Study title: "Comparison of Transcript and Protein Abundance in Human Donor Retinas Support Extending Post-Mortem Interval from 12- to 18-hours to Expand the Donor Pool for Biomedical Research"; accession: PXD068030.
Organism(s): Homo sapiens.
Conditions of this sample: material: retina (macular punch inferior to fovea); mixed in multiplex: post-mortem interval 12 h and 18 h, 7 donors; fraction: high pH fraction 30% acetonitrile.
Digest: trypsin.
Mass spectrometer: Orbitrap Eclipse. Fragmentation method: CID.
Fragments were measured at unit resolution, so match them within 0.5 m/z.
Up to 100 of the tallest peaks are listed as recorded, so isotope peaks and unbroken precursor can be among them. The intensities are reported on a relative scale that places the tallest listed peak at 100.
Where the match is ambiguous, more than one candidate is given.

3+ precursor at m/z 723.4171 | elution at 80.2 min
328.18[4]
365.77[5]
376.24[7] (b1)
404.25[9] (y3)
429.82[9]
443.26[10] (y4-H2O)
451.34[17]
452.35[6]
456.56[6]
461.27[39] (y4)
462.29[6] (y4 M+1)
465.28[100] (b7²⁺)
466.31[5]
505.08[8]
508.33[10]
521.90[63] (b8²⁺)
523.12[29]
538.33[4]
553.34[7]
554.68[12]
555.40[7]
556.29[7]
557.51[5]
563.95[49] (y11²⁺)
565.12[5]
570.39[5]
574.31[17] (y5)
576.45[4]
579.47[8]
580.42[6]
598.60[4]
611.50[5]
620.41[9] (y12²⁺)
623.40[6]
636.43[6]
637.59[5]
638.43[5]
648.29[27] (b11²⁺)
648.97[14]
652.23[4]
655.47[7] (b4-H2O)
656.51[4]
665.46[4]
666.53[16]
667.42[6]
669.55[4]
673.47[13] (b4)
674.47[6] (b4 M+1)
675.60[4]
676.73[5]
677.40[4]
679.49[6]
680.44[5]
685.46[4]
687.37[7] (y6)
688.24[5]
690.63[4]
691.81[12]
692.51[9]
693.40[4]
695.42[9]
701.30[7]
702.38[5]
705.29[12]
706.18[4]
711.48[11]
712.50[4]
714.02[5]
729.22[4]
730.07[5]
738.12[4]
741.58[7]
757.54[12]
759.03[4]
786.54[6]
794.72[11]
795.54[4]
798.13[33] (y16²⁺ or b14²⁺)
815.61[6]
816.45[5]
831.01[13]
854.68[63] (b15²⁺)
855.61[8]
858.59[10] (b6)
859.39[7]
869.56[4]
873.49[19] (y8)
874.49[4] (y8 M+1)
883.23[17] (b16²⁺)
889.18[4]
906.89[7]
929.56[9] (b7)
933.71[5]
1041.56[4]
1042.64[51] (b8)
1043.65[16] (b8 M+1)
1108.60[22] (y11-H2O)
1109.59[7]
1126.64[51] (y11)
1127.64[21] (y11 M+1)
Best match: (+304.21)-APTVGQALPGVGELLGTQR
Reliability: firm
Matched intensity: 58%; Backbone bonds with an ion: 10 of 18; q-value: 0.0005; Protein match: Spectrin beta chain, non-erythrocytic 5 (SPTBN5, Q9NRC6); Organism: Homo sapiens; Stretches of unproven order: P2-V4, G5-Q6, P9-V11, G12-E13, T17-R19